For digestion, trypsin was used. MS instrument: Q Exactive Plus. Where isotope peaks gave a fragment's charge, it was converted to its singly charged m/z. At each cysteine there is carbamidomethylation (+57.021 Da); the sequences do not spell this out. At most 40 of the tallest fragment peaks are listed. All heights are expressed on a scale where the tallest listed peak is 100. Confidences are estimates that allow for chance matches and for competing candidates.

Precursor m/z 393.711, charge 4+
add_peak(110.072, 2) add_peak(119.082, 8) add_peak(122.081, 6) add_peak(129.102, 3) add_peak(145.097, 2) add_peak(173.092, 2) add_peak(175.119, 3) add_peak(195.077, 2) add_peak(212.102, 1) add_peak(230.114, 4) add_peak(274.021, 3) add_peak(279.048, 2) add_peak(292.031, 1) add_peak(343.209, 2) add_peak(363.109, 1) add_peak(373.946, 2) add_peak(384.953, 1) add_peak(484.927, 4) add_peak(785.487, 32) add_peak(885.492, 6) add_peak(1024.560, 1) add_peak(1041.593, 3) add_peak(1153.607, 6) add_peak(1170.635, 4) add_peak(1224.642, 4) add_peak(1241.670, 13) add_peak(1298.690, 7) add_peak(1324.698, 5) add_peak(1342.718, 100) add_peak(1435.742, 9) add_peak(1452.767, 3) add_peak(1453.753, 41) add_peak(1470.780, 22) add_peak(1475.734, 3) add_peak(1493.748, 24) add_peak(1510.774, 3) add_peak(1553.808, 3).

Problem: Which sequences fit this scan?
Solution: TQTAERPSTTRPAR [0.99]

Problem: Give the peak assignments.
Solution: 175.12 [y1] | 343.21 [y3] | 885.49 [y8] | 1041.59 [y9] | 1170.64 [y10] | 1241.67 [y11] | 1342.72 [y12] | 1470.78 [y13] | 230.11 [b2] | 1024.56 [y9-NH3] | 1153.61 [y10-NH3] | 1224.64 [y11-NH3] | 1452.77 [y13-H2O] | 1453.75 [y13-NH3] | 212.10 [b2-H2O] | 145.10 [internal TA-CO] | 173.09 [internal TA]

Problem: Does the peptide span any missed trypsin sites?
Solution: No missed cleavages.

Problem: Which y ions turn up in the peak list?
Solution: y1, y3, y8, y9, y10, y11, y12 and y13.